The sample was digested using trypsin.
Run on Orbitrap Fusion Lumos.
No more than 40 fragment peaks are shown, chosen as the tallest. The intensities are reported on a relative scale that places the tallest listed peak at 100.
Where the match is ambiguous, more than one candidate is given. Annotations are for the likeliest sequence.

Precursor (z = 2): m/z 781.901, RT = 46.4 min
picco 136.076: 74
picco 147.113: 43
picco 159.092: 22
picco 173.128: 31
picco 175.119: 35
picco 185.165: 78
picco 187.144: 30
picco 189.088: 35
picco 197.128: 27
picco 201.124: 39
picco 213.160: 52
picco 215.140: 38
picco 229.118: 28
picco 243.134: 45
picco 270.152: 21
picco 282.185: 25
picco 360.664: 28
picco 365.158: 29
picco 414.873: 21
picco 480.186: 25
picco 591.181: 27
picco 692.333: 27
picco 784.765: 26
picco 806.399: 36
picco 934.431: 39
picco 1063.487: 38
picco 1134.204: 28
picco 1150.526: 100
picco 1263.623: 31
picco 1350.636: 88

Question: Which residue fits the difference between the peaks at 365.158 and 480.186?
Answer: Taking the difference yields 115.028, in agreement with aspartate (D), residue mass 115.027.

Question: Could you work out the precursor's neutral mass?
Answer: Applying (m/z − 1.00728) × 2 yields 1561.787 Da.

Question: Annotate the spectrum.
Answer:
173.13 internal-SL-CO
175.12 y1
185.17 a2
201.12 internal-SL
213.16 b2
282.19 b3-H2O
365.16 y3
480.19 y4
692.33 y6
934.43 y8
1063.49 y9
1150.53 y10
1263.62 y11
1350.64 y12

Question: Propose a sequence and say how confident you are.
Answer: LVSLSEQNLVDCSR 99%